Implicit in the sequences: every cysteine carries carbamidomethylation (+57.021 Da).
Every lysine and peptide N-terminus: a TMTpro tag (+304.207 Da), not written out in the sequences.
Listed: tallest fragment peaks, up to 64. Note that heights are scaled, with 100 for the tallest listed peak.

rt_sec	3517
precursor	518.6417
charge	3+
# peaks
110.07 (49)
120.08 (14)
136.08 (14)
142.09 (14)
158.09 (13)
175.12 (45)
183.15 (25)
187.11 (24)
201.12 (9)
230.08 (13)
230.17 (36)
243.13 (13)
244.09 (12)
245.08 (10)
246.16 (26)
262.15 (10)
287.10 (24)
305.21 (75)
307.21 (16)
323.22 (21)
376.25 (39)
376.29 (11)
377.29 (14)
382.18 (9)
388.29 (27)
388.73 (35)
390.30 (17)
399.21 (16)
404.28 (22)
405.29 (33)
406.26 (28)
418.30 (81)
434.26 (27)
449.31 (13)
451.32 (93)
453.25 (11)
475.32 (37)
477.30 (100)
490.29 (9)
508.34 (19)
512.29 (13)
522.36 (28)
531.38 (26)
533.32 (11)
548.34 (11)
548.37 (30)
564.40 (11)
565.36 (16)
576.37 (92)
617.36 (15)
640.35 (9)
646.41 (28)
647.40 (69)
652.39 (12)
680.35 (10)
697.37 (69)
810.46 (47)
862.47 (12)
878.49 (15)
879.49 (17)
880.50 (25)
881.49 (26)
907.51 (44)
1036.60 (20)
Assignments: y1 (175.12) | y2 (262.15) | y3 (399.21) | y4 (512.29) | y5 (640.35) | y6 (697.37) | y7 (810.46) | y8 (907.51) | b1 (406.26) | b2 (477.30) | b3 (576.37) | b4 (647.40) | y1-17 (158.09) | y3-17 (382.18) | y6-17 (680.35) | a2 (449.31) | a3 (548.37) | Imm-H (110.07) | whole tag (305.21)
Top hit: TAVAPLGQLHSR (prob. 99%)
PTMs: only the fixed ones | Monoisotopic mass: 1552.9010 Da | Mass error: +1.4 ppm | Intensity explained: 42% | Backbone bonds with an ion: 11 of 11 | Species: Mus musculus | Residues the ladder does not order: none

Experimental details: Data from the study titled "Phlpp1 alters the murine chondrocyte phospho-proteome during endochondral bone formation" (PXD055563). Organism: Mus musculus. Cell lysis in SDS/TEAB, S-trap trypsin digestion, TMTpro labelling, basic pH fractionation into 12 concatenated fractions; part analysed as total proteome, rest Fe-NTA phosphopeptide enriched; nanoLC C18 120 min gradient, Orbitrap Eclipse DDA. Sample conditions: material: chondrocytes; extract: total protein (unenriched); fraction: 09. Protein cleavage by trypsin.